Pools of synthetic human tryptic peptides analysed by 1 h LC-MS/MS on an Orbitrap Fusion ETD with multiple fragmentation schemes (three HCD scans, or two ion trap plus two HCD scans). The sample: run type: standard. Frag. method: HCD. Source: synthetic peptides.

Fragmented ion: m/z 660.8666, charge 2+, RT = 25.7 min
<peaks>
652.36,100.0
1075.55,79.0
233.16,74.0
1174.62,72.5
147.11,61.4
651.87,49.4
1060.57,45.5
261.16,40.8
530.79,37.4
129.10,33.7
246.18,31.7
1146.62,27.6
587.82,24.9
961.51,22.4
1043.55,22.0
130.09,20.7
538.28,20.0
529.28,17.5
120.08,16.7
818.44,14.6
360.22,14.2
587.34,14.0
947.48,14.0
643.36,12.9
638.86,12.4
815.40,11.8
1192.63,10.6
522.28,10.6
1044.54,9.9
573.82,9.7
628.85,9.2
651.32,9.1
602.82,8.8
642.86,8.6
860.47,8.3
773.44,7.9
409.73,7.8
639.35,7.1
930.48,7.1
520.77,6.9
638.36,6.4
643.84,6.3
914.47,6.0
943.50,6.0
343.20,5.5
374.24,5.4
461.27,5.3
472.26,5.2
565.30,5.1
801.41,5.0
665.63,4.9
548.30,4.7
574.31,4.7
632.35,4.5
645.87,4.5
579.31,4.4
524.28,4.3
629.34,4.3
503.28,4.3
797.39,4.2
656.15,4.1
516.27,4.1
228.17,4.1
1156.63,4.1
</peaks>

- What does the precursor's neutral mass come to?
  Multiplying (m/z − 1.00728) by 2 gives a neutral mass of 1319.719 Da.

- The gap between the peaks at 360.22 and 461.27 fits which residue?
  The difference is 101.05, which corresponds to threonine (T), residue mass 101.05.

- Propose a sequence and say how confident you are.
  FILERNSTNVK (prob. 99%)

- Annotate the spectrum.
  [(147.11, "y_1"), (246.18, "y_2"), (360.22, "y_3"), (461.27, "y_4"), (548.30, "y_5"), (818.44, "y_7"), (409.73, "y_7^2+"), (947.48, "y_8"), (1060.57, "y_9"), (530.79, "y_9^2+"), (587.34, "y_10^2+"), (261.16, "b_2"), (374.24, "b_3"), (503.28, "b_4"), (773.44, "b_6"), (860.47, "b_7"), (961.51, "b_8"), (1075.55, "b_9"), (538.28, "b_9^2+"), (1174.62, "b_10"), (587.82, "b_10^2+"), (129.10, "y_1-H2O"), (130.09, "y_1-NH3"), (228.17, "y_2-H2O"), (343.20, "y_3-NH3"), (801.41, "y_7-NH3"), (930.48, "y_8-NH3"), (1043.55, "y_9-NH3"), (522.28, "y_9-NH3^2+"), (943.50, "b_8-H2O"), (472.26, "b_8-H2O^2+"), (529.28, "b_9-H2O^2+"), (1156.63, "b_10-H2O"), (579.31, "b_10-NH3^2+"), (233.16, "a_2"), (1146.62, "a_10"), (651.87, "parent-H2O^2+"), (652.36, "parent-NH3^2+"), (120.08, "immonium F")]

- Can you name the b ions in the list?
  b2, b3, b4, b6, b7, b8, b9 and b10.

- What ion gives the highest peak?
  The peak at m/z 652.36 comes from parent-NH3^2+, that is, the whole peptide after loss of ammonia.

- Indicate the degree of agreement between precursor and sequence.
  Calc. m/z 660.8672, error -0.8 ppm.

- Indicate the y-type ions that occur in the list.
  y1, y2, y3, y4, y5, y7, y8, y9 and y10.